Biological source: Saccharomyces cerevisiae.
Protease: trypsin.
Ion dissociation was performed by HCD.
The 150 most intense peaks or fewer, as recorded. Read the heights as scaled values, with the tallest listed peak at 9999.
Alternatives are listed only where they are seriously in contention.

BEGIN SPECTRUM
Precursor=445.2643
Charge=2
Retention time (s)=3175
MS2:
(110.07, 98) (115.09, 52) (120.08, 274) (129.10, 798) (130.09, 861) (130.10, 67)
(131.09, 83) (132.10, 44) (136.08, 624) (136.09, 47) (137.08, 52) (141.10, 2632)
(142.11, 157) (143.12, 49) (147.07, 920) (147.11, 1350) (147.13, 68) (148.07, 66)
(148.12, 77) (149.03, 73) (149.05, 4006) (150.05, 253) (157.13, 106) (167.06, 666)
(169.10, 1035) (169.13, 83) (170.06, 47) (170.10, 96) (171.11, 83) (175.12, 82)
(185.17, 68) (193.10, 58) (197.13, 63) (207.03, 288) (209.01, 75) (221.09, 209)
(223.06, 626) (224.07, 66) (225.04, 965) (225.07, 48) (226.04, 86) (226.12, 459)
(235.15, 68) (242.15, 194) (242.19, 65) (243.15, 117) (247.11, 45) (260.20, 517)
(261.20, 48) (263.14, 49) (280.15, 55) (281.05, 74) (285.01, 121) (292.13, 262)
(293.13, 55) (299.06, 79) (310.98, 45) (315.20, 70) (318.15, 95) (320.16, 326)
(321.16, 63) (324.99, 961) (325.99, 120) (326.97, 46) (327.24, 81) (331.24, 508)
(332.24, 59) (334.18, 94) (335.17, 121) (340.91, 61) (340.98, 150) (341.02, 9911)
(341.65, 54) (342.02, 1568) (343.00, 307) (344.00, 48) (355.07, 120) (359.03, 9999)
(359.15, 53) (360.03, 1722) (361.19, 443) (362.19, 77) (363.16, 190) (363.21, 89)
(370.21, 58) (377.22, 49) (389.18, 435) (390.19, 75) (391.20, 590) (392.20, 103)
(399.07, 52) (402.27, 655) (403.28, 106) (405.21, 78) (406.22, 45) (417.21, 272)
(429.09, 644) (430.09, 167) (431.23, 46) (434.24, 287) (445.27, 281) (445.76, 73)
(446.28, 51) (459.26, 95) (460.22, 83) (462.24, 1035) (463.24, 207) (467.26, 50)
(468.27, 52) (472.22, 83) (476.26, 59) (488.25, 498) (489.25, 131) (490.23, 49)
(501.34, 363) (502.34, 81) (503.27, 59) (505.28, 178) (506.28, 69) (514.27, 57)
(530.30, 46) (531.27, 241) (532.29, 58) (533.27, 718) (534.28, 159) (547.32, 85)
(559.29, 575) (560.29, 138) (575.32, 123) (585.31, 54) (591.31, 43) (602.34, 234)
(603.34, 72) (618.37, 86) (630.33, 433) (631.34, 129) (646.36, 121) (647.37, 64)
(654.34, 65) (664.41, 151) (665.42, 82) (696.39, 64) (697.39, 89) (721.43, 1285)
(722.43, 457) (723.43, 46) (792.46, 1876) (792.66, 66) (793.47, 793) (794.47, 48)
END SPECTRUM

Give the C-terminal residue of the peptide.
Lysine (K).

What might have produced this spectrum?
PAGYVAAIK
Estimated confidence: near certain

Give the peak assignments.
129.10	y1-H2O
130.09	y1-NH3
131.09	y1-NH3 iso1
136.08	Y immonium
137.08	Y immonium iso1
141.10	a2
142.11	a2 iso1
147.11	y1
148.12	y1 iso1
169.10	b2
170.10	b2 iso1
226.12	b3
242.15	int. VAA
242.19	y2-H2O
260.20	y2
261.20	y2 iso1
292.13	int. AGY
293.13	int. AGY iso1
320.16	int. GYV
321.16	int. GYV iso1
331.24	y3
332.24	y3 iso1
334.18	int. YVA
361.19	a4
362.19	a4 iso1
389.18	b4
390.19	b4 iso1
391.20	int. AGYV
392.20	int. AGYV iso1
402.27	y4
403.28	y4 iso1
405.21	int. YVAA
406.22	int. YVAA iso1
445.27	p(2+)
488.25	b5
489.25	b5 iso1
501.34	y5
502.34	y5 iso1
559.29	b6
560.29	b6 iso1
602.34	a7
603.34	a7 iso1
630.33	b7
631.34	b7 iso1
664.41	y6
665.42	y6 iso1
721.43	y7
722.43	y7 iso1
723.43	y7 iso2
792.46	y8
793.47	y8 iso1
794.47	y8 iso2